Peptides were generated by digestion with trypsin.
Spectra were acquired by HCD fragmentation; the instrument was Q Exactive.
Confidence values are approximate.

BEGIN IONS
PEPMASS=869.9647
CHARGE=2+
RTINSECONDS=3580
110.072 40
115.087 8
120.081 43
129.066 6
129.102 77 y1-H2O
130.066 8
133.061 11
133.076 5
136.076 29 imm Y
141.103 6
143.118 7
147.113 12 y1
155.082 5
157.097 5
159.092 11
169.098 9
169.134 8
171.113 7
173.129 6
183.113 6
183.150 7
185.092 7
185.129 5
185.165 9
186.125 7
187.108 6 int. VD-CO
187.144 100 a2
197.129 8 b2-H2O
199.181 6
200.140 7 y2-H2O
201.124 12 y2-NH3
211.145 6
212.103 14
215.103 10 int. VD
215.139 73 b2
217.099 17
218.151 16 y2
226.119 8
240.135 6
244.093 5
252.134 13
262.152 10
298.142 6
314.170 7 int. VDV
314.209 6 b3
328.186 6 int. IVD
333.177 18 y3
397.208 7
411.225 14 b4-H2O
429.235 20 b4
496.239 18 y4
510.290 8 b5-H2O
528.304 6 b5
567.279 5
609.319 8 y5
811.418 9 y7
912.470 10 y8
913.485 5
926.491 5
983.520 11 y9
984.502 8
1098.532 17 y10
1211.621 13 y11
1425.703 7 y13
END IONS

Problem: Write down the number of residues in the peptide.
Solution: 16 residues.

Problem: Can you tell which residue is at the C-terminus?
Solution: Lysine, symbol K.

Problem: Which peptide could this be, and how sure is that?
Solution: TIVDVLDATTTLYN[Deamidated]AK - 0.99

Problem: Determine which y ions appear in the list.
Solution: y1, y2, y3, y4, y5, y7, y8, y9, y10, y11 and y13.